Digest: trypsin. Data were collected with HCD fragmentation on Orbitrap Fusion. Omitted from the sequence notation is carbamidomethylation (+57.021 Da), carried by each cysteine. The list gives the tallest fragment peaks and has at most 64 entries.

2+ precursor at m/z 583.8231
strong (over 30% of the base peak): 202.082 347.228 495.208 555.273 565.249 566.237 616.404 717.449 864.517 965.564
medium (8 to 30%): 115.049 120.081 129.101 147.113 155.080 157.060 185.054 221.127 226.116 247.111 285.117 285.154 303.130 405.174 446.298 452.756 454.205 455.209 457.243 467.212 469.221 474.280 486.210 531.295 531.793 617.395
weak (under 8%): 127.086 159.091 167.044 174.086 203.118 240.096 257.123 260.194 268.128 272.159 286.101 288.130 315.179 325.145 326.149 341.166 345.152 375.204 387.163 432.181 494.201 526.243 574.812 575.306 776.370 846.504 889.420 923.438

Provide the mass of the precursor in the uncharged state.
Using (m/z − 1.00728) × 2, the mass is 1165.632 Da.

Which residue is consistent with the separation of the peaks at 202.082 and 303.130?
The spacing of 101.048 matches threonine (T), whose residue mass is 101.048.

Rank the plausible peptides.
1) SNTFTGLVSLK (high, 99%)

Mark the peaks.
y7 at 717.449; b2 at 202.082; y8 at 864.517; y9 at 965.564; y6 at 616.404; y3 at 347.228; Imm-F at 120.081; y9-H2O 2+ at 474.280; b3 at 303.130; y1 at 147.113; b3-H2O at 285.117; y4 at 446.298; b2-NH3 at 185.054; y1-H2O at 129.101; y10-NH3 2+ at 531.793; y2 at 260.194; a2 at 174.086; b3-NH3 at 286.101; y8-H2O at 846.504; int. TGL at 272.159; p-NH3 2+ at 575.306

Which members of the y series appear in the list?
y1, y2, y3, y4, y6, y7, y8 and y9.